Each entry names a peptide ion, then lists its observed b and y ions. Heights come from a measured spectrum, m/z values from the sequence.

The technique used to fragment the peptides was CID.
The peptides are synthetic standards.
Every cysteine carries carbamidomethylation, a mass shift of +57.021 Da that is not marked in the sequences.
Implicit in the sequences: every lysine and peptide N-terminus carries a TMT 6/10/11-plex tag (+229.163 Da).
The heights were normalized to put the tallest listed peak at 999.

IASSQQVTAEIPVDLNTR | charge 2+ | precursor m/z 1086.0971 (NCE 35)
mz=343.254 int=60 "b1"
mz=390.210 int=20 "y3"
mz=414.291 int=70 "b2"
mz=501.323 int=70 "b3"
mz=503.294 int=509 "y4"
mz=588.355 int=60 "b4"
mz=618.321 int=80 "y5"
mz=716.414 int=120 "b5"
mz=717.389 int=50 "y6"
mz=814.442 int=999 "y7"
mz=844.473 int=330 "b6"
mz=927.526 int=370 "y8"
mz=943.541 int=360 "b7"
mz=1044.589 int=210 "b8"
mz=1056.568 int=170 "y9"
mz=1115.626 int=140 "b9"
mz=1127.605 int=170 "y10"
mz=1228.653 int=370 "y11"
mz=1244.668 int=599 "b10"
mz=1327.722 int=180 "y12"
mz=1357.752 int=689 "b11"
mz=1455.780 int=80 "y13"
mz=1553.874 int=40 "b13"
mz=1583.839 int=40 "y14"
mz=1668.901 int=190 "b14"
mz=1670.871 int=80 "y15"
mz=1757.903 int=100 "y16"
mz=1781.985 int=10 "b15"
mz=1828.940 int=140 "y17"
mz=1997.075 int=20 "b17"

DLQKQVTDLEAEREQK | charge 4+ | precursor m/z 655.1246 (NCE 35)
mz=345.197 int=176 "b1"
mz=376.276 int=118 "y1"
mz=395.243 int=264 "y4++"
mz=458.281 int=118 "b2"
mz=472.302 int=176 "b4++"
mz=495.283 int=558 "y6++"
mz=504.334 int=147 "y2"
mz=536.332 int=264 "b5++"
mz=559.804 int=29 "y7++"
mz=585.866 int=235 "b6++"
mz=586.340 int=264 "b3"
mz=616.346 int=881 "y8++"
mz=633.377 int=206 "y3"
mz=636.390 int=88 "b7++"
mz=662.374 int=88 "b13+++"
mz=673.859 int=88 "y9++"
mz=678.053 int=88 "y13+++"
mz=693.903 int=999 "b8++"
mz=705.388 int=118 "b14+++"
mz=720.739 int=147 "y14+++"
mz=724.383 int=353 "y10++"
mz=748.074 int=88 "b15+++"
mz=750.445 int=264 "b9++"
mz=758.434 int=823 "y15+++"
mz=773.917 int=118 "y11++"
mz=814.967 int=705 "b10++"
mz=837.947 int=118 "y12++"
mz=850.485 int=176 "b11++"
mz=915.006 int=147 "b12++"
mz=1231.684 int=59 "y8"

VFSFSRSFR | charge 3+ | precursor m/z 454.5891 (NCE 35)
mz=175.119 int=194 "y1"
mz=283.164 int=55 "y4++"
mz=322.187 int=139 "y2"
mz=326.680 int=111 "y5++"
mz=329.239 int=250 "b1"
mz=400.214 int=111 "y6++"
mz=409.219 int=611 "y3"
mz=443.730 int=111 "y7++"
mz=476.307 int=389 "b2"
mz=477.274 int=389 "b6++"
mz=517.264 int=500 "y8++"
mz=520.790 int=250 "b7++"
mz=563.339 int=999 "b3"
mz=565.320 int=83 "y4"
mz=594.324 int=860 "b8++"
mz=652.353 int=55 "y5"
mz=710.407 int=305 "b4"
mz=797.440 int=55 "b5"

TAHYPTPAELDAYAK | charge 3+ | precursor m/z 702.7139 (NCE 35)
mz=270.161 int=20 "b3++"
mz=331.218 int=20 "b1"
mz=351.692 int=40 "b4++"
mz=376.276 int=240 "y1"
mz=400.219 int=20 "b5++"
mz=402.255 int=40 "b2"
mz=447.313 int=450 "y2"
mz=450.742 int=100 "b6++"
mz=499.269 int=10 "b7++"
mz=519.787 int=20 "y7++"
mz=534.787 int=120 "b8++"
mz=539.314 int=280 "b3"
mz=555.306 int=10 "y8++"
mz=599.309 int=330 "b9++"
mz=603.832 int=150 "y9++"
mz=610.376 int=460 "y3"
mz=654.356 int=20 "y10++"
mz=655.851 int=390 "b10++"
mz=681.413 int=400 "y4"
mz=713.364 int=529 "b11++"
mz=748.883 int=999 "b12++"
mz=784.414 int=100 "y12++"
mz=796.440 int=340 "y5"
mz=799.430 int=20 "b5"
mz=830.414 int=529 "b13++"
mz=852.943 int=20 "y13++"
mz=865.933 int=180 "b14++"
mz=888.462 int=20 "y14++"
mz=900.478 int=210 "b6"
mz=909.524 int=140 "y6"
mz=1038.567 int=50 "y7"
mz=1068.568 int=10 "b8"
mz=1109.604 int=20 "y8"
mz=1197.610 int=10 "b9"
mz=1206.657 int=70 "y9"